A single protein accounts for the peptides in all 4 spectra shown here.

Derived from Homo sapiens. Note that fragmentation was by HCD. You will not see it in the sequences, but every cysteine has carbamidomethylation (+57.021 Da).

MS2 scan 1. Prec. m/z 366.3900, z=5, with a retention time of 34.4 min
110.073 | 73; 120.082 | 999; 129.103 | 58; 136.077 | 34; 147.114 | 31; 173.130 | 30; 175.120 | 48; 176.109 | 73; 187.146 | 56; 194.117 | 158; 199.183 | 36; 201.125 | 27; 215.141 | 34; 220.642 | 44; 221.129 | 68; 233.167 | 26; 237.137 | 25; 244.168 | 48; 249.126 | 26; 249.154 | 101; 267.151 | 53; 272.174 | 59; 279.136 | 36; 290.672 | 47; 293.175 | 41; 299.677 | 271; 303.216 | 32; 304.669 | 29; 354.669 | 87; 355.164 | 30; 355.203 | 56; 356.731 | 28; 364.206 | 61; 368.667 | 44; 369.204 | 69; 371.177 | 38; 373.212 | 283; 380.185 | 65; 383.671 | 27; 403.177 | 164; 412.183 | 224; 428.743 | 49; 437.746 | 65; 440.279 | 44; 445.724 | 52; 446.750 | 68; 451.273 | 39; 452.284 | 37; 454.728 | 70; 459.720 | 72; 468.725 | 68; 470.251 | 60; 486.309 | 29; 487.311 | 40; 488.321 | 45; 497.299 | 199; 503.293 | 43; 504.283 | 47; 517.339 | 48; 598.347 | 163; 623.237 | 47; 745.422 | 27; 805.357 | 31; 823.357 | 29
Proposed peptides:
  GGSM[+15.9949]HHLSLFFTGHRK: 99%
Annotation: 147.114 = y1 | 303.216 = y2 | 440.279 = y3 | 220.642 = y3++ | 497.299 = y4 | 249.154 = y4++ | 598.347 = y5 | 299.677 = y5++ | 745.422 = y6 | 373.212 = y6++ | 446.750 = y7++ | 503.293 = y8++ | 623.237 = b6 | 368.667 = b7++ | 823.357 = b8 | 412.183 = b8++ | 468.725 = b9++ | 129.103 = y1-H2O | 290.672 = y5-H2O++ | 364.206 = y6-H2O++ | 437.746 = y7-H2O++ | 403.177 = b8-H2O++ | 459.720 = b9-H2O++ | 173.130 = internal LS-CO | 201.125 = internal LS | 221.129 = internal FT-CO | 249.126 = internal FT | 451.273 = internal HLSL | 110.073 = H immonium | 120.082 = F immonium

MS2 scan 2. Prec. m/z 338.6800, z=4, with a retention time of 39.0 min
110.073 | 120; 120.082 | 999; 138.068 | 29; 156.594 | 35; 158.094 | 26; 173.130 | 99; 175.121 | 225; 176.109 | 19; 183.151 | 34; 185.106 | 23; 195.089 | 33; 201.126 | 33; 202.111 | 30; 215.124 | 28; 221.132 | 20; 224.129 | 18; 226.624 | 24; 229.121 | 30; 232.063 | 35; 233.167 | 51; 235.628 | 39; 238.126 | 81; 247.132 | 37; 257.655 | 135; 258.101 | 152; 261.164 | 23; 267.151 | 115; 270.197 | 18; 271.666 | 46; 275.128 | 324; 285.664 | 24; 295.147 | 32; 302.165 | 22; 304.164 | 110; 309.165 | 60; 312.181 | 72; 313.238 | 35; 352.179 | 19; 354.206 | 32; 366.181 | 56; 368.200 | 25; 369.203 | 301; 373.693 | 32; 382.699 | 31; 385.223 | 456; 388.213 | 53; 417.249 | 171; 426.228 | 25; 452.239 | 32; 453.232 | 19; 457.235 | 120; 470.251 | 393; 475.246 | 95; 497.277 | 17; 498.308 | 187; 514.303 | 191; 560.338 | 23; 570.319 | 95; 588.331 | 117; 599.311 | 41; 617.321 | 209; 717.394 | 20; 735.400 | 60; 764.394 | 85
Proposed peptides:
  HHLSLFFTGHR: 90%
Annotation: 175.121 = y1 | 312.181 = y2 | 156.594 = y2++ | 369.203 = y3 | 185.106 = y3++ | 470.251 = y4 | 235.628 = y4++ | 617.321 = y5 | 309.165 = y5++ | 764.394 = y6 | 382.699 = y6++ | 275.128 = b2 | 138.068 = b2++ | 388.213 = b3 | 475.246 = b4 | 238.126 = b4++ | 588.331 = b5 | 735.400 = b6 | 368.200 = b6++ | 158.094 = y1-NH3 | 352.179 = y3-NH3 | 452.239 = y4-H2O | 226.624 = y4-H2O++ | 599.311 = y5-H2O | 373.693 = y6-H2O++ | 457.235 = b4-H2O | 229.121 = b4-H2O++ | 570.319 = b5-H2O | 285.664 = b5-H2O++ | 717.394 = b6-H2O | 247.132 = a2 | 560.338 = a5 | 173.130 = internal LS-CO | 195.089 = internal GH | 201.126 = internal LS | 233.167 = internal LF-CO | 261.164 = internal LF | 267.151 = internal FF-CO | 295.147 = internal FF | 110.073 = H immonium | 120.082 = F immonium

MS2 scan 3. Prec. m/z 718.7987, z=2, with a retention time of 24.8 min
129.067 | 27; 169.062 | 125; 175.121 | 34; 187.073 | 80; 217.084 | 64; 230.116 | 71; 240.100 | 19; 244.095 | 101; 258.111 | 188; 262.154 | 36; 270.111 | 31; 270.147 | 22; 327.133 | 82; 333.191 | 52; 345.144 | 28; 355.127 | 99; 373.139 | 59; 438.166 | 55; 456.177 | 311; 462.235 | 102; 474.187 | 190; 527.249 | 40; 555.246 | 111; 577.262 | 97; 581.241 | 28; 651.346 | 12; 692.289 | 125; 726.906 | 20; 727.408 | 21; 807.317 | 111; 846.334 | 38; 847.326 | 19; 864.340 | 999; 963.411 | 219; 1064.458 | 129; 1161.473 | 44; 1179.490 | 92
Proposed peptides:
  [+42.0106]-SGADTVGDDDEASR: 99%
Annotation: 175.121 = y1 | 262.154 = y2 | 333.191 = y3 | 462.235 = y4 | 577.262 = y5 | 692.289 = y6 | 807.317 = y7 | 864.340 = y8 | 963.411 = y9 | 1064.458 = y10 | 1179.490 = y11 | 187.073 = b2 | 258.111 = b3 | 373.139 = b4 | 474.187 = b5 | 846.334 = y8-H2O | 1161.473 = y11-H2O | 581.241 = y11-H2O++ | 169.062 = b2-H2O | 240.100 = b3-H2O | 355.127 = b4-H2O | 456.177 = b5-H2O | 555.246 = b6-H2O | 230.116 = a3 | 345.144 = a4 | 129.067 = internal GA | 217.084 = internal DT | 244.095 = internal GAD

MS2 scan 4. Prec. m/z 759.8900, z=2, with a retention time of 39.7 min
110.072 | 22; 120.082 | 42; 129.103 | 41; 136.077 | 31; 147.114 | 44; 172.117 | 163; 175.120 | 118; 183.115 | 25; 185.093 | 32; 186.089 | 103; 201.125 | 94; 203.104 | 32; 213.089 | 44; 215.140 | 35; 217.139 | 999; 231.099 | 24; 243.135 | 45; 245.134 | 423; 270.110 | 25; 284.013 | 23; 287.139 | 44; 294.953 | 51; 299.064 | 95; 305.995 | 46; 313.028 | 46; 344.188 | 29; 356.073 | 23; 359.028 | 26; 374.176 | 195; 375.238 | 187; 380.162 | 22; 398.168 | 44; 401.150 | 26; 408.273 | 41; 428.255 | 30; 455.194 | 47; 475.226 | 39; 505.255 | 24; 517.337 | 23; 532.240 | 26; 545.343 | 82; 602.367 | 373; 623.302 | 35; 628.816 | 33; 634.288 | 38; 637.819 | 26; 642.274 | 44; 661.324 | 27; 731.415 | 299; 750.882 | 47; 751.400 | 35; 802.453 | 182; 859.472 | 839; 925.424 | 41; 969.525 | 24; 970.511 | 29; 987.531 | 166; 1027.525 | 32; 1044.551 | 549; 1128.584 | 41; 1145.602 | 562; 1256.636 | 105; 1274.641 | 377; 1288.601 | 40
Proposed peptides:
  MIETGQGAEGGLSLR: 99%
Annotation: 175.120 = y1 | 375.238 = y3 | 545.343 = y5 | 602.367 = y6 | 731.415 = y7 | 802.453 = y8 | 859.472 = y9 | 987.531 = y10 | 1044.551 = y11 | 1145.602 = y12 | 1274.641 = y13 | 637.819 = y13++ | 245.134 = b2 | 374.176 = b3 | 475.226 = b4 | 969.525 = y10-H2O | 970.511 = y10-NH3 | 1027.525 = y11-NH3 | 1128.584 = y12-NH3 | 1256.636 = y13-H2O | 628.816 = y13-H2O++ | 217.139 = a2 | 750.882 = precursor-H2O++ | 183.115 = internal LS-H2O | 186.089 = internal GQ | 201.125 = internal LS | 203.104 = internal ET-CO | 213.089 = internal ET-H2O | 215.140 = internal IE-CO | 231.099 = internal ET | 243.135 = internal IE | 287.139 = internal TGQ

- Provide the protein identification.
  Regulator of G-protein signaling 3 (RGS3, P49796).

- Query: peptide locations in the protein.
  MIETGQGAEGGLSLR (918-932), GGSMHHLSLFFTGHRK (990-1005), HHLSLFFTGHR (994-1004), SGADTVGDDDEASR (1007-1020).

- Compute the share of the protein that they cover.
  Coverage by residue: 45 of 1198 (4%).